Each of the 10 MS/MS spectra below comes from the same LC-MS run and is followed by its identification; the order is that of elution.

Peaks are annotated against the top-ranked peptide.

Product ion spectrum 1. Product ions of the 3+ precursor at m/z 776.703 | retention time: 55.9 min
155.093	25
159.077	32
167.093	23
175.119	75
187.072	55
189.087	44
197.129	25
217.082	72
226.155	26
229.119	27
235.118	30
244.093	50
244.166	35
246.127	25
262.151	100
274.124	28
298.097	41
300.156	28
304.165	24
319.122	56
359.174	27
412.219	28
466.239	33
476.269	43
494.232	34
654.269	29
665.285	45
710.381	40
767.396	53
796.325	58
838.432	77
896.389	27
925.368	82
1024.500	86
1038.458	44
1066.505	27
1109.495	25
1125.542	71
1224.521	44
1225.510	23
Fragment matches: 159.077 is a2 | 175.119 is y1 | 187.072 is b2 | 235.118 is PH internal | 244.093 is b3 | 246.127 is C(+57.02)L-CO internal | 274.124 is C(+57.02)L internal | 298.097 is HC(+57.02) internal | 300.156 is ELG internal | 466.239 is a5 | 476.269 is y4 | 494.232 is b5 | 654.269 is b6 | 710.381 is y6 | 767.396 is y7 | 838.432 is y8 | 896.389 is b8 | 1024.500 is y10 | 1066.505 is b10 | 1125.542 is y11
Candidate: DAGLHC(+57.02)LELGHTGEAGPHAMVR (confident)

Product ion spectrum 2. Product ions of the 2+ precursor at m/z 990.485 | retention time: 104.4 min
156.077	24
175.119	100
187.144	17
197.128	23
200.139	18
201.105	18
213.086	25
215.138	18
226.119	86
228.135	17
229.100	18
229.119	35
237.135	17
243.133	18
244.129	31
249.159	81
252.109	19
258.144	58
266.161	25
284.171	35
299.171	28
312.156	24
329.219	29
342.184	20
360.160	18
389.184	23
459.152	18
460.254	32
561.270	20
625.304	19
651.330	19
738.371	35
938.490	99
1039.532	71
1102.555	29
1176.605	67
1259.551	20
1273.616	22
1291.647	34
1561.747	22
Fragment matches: 175.119 is y1 | 226.119 is b3-H2O | 244.129 is b3 | 258.144 is SGL internal | 389.184 is SGLM internal | 738.371 is y6 | 938.490 is y8 | 1039.532 is y9 | 1176.605 is y10 | 1273.616 is y11-NH3
Candidate: VSGLMMANHTSISSLFER (fairly confident)

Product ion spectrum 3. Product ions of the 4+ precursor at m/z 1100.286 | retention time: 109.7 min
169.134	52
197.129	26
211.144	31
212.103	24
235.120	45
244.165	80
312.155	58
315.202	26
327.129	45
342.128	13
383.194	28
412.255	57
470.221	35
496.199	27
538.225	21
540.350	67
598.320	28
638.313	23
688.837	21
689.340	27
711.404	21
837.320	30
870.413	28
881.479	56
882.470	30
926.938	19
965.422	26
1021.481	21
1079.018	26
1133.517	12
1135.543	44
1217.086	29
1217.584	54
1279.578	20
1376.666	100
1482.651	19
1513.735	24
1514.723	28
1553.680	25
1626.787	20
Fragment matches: 169.134 is PV-CO internal | 197.129 is PV internal | 211.144 is b2 | 212.103 is PN internal | 235.120 is HP internal | 244.165 is y2 | 312.155 is PVD internal | 315.202 is y3 | 327.129 is PND internal | 342.128 is PED internal | 383.194 is PVDA internal | 412.255 is y4 | 470.221 is PEDK internal | 496.199 is HPC(+57.02)T internal | 538.225 is PNPND internal | 540.350 is y5 | 598.320 is PVDASK internal | 638.313 is PEDKPA internal | 688.837 is y12++ | 689.340 is y12++ isotope | 711.404 is b7 | 881.479 is y8 | 926.938 is b17++ | 1079.018 is y19++ | 1135.543 is y20++ | 1217.086 is y21++ | 1217.584 is y21++ isotope | 1376.666 is y12 | 1513.735 is y13 | 1626.787 is y14
Candidate: IPVDASKPNPNDVEFDNLYLDMNGIIHPC(+57.02)THPEDKPAPK (fairly confident)

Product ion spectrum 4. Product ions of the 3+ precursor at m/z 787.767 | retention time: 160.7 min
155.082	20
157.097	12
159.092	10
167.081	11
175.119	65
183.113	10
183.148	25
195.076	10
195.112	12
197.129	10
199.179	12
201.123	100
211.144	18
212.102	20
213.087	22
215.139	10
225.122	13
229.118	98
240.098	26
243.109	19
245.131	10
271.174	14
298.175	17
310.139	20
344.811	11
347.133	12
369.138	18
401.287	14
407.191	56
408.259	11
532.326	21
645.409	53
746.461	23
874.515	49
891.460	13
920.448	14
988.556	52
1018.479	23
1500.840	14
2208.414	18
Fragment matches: 155.082 is GP internal | 175.119 is y1 | 183.148 is LP-CO internal | 195.112 is PP internal | 197.129 is TL-H2O internal | 201.123 is a2 | 211.144 is LP internal | 213.087 is PD internal | 215.139 is TL internal | 229.118 is b2 | 243.109 is NQ internal | 245.131 is LM internal | 271.174 is y2-NH3 | 310.139 is PPD internal | 401.287 is y3 | 407.191 is PPPD internal | 532.326 is y4 | 645.409 is y5 | 746.461 is y6 | 874.515 is y7 | 988.556 is y8
Candidate: VELPPPDLGPSSALNQTLMLLR (fairly confident)

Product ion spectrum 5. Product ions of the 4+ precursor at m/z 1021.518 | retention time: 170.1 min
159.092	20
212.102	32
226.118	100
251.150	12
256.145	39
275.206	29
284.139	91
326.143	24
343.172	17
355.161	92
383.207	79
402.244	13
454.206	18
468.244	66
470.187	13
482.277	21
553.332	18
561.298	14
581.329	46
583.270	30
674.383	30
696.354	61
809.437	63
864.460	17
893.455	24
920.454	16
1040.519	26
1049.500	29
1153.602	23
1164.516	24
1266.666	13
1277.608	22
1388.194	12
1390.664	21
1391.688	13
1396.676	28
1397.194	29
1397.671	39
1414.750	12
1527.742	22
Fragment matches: 159.092 is immonium W | 275.206 is y2 | 326.143 is PNN internal | 355.161 is PQE internal | 383.207 is PWV internal | 454.206 is PNNQ internal | 468.244 is PQEL internal | 470.187 is DPQE internal | 482.277 is PWVV internal | 561.298 is y5 | 581.329 is PQELL internal | 583.270 is b5 | 674.383 is y6 | 696.354 is b6 | 809.437 is b7 | 920.454 is y8 | 1049.500 is y9 | 1164.516 is y10 | 1277.608 is y11 | 1396.676 is y25++ | 1527.742 is y13
Candidate: LDPQELLPWVVPNNQGIAQEEALHLIDEMDLNGDKK at M+1 (fairly confident)

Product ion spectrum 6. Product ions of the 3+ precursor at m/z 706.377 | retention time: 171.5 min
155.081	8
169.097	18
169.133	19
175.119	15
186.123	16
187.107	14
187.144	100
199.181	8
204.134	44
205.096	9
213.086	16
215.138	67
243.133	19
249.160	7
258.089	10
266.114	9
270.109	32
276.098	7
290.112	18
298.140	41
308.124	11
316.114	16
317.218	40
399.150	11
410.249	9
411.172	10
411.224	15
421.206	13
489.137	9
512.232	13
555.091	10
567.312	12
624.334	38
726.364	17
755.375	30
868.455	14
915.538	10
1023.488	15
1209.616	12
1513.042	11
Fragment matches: 155.081 is GP internal | 169.097 is PA internal | 186.123 is y2-H2O | 187.107 is y2-NH3 | 187.144 is a2 | 204.134 is y2 | 213.086 is PD internal | 215.138 is b2 | 243.133 is LE internal | 258.089 is MGS-H2O internal | 270.109 is GPD internal | 276.098 is MGS internal | 290.112 is GSY-H2O internal | 298.140 is PAE internal | 308.124 is GSY internal | 317.218 is y3 | 399.150 is EGPD internal | 411.224 is PAEL internal | 421.206 is GSYL internal | 567.312 is y5 | 624.334 is y6 | 726.364 is b7 | 755.375 is y7 | 868.455 is y8 | 1023.488 is b10
Candidate: TLLEGPDPAELLLMGSYLGK (fairly confident)

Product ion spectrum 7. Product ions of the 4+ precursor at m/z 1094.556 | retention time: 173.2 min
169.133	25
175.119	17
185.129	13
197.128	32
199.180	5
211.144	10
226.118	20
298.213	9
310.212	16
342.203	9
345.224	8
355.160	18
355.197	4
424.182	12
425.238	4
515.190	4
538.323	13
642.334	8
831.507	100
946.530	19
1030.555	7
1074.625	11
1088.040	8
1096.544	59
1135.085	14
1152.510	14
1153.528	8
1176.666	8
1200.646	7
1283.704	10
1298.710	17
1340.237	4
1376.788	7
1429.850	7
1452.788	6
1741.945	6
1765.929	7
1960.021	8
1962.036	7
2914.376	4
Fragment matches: 169.133 is PV-CO internal | 175.119 is y1 | 185.129 is b2 | 197.128 is PV internal | 211.144 is LP internal | 226.118 is PQ internal | 298.213 is b3 | 310.212 is LPV internal | 342.203 is ILD internal | 345.224 is y3 | 355.160 is PQE internal | 515.190 is PQEC(+57.02) internal | 538.323 is PVILD internal | 831.507 is y7 | 946.530 is y8 | 1074.625 is y9 | 1135.085 is y20-H2O++ | 1152.510 is b11 | 1200.646 is y21++ | 1298.710 is y23++ | 1429.850 is y12 | 1960.021 is y17
Candidate: LALYTAC(+57.02)GGMNPQEC(+57.02)LPVILDVGTENEELLKDPLYIGLR (fairly confident)

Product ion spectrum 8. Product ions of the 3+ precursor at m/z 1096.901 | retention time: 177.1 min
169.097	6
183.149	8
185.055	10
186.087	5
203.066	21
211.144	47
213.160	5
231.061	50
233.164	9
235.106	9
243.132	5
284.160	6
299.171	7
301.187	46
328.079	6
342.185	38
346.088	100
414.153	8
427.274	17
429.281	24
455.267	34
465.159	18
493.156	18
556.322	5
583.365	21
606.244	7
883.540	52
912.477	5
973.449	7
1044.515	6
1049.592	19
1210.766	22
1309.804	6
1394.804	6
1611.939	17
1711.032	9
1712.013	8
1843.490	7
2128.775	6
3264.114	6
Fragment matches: 183.149 is LP-CO internal | 186.087 is GQ internal | 203.066 is a2 | 211.144 is LP internal | 213.160 is IV internal | 231.061 is b2 | 284.160 is y3-NH3 | 299.171 is LGQ internal | 301.187 is y3 | 328.079 is b3-H2O | 342.185 is PLM internal | 346.088 is b3 | 429.281 is y4 | 455.267 is LPLM internal | 465.159 is a4 | 493.156 is b4 | 583.365 is PLMLK internal | 606.244 is b5 | 883.540 is y8 | 1210.766 is y11 | 1309.804 is y12 | 1611.939 is y15 | 1711.032 is y16
Candidate: DDDFLGGAEC(+57.02)SLGQIVSSQVLTLPLMLKPGK (fairly confident)

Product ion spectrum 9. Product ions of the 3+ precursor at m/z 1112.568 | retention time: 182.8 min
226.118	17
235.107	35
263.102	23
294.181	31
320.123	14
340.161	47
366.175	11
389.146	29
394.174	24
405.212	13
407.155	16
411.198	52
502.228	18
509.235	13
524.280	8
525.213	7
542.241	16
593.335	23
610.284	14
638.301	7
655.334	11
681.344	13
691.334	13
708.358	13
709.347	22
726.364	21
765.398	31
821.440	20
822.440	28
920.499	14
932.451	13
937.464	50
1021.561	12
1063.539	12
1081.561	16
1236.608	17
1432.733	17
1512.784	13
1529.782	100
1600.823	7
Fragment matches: 226.118 is PGA internal | 235.107 is a2 | 263.102 is b2 | 294.181 is y2 | 320.123 is b3 | 340.161 is PGAN internal | 389.146 is b4-H2O | 405.212 is y3-H2O | 407.155 is b4 | 411.198 is PGANA internal | 502.228 is b5-H2O | 509.235 is PPEGQ internal | 542.241 is PGANAM internal | 593.335 is y5 | 610.284 is PPEGQT internal | 691.334 is y6-NH3 | 708.358 is y6 | 765.398 is y14++ | 821.440 is y7 | 920.499 is y8 | 1021.561 is y9 | 1063.539 is b10-H2O | 1081.561 is b10 | 1432.733 is y13 | 1512.784 is y14-NH3 | 1529.782 is y14 | 1600.823 is y15
Candidate: DFGSIFSTLLPGANAMLAPPEGQTVLDGLEFK (fairly confident)

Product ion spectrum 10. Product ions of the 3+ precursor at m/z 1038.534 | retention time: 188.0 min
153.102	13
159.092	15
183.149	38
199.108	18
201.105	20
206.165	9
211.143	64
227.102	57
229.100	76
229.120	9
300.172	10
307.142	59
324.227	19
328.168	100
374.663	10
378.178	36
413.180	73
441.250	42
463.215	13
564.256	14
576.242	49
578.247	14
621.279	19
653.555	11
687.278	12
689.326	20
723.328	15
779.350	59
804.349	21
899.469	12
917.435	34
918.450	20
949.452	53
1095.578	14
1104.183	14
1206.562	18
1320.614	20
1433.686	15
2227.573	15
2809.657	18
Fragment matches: 159.092 is immonium W | 229.120 is b2 | 307.142 is y2 | 324.227 is IPI internal | 328.168 is PMV internal | 378.178 is y3 | 413.180 is PEW internal | 441.250 is IPMV internal | 564.256 is y4 | 576.242 is PEWY internal | 621.279 is y5 | 689.326 is PEWYI internal | 779.350 is y7 | 804.349 is b6 | 917.435 is b7 | 949.452 is y9 | 1206.562 is y12 | 1320.614 is y13 | 1433.686 is y14
Candidate: VEPEWYIPIIPMVLINGAEGIGTGWAC(+57.02)K (fairly confident)

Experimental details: Sample from Homo sapiens. Proteogenomic study of the HEK-293 human cell line that searched shotgun proteome data against a customised database built from exome data to find coding genomic variants at the proteome level. The runs are HEK-293 lysate digests, mostly a fractionated series with repeat injections, plus a few unfractionated runs. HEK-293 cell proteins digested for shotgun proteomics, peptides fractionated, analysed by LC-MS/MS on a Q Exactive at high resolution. Experimental condition: strain: HEK-293; material: cells. The digesting enzyme was trypsin. The data were collected using HCD fragmentation.